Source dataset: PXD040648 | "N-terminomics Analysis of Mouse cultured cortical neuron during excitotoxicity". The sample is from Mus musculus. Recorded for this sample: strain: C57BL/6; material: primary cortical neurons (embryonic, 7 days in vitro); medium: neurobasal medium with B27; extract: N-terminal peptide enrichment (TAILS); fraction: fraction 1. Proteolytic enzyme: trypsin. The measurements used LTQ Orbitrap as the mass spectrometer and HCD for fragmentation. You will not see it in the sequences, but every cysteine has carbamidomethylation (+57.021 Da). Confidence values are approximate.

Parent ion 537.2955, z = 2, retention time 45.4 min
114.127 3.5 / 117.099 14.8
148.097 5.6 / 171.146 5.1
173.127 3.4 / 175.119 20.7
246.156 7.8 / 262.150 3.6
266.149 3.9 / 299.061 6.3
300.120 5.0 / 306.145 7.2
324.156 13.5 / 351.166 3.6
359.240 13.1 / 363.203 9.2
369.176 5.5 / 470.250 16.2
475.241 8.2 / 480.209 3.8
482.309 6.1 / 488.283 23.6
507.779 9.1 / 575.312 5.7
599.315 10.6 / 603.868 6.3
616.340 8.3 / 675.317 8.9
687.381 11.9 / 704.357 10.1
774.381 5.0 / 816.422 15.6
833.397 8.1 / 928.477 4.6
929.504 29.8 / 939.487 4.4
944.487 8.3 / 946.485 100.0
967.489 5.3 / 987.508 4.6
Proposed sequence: (me2)-VLEESELAR (90%)
Precursor error: +0.0 ppm
Bonds covered: 8 of 8
Protein's organism: Mus musculus
Fragment matches: y8 (946.485), y4 (488.283), y1 (175.119), y3 (359.240), y6 (704.357), y7 (833.397), y2 (246.156), y5 (575.312), y8-H2O (928.477)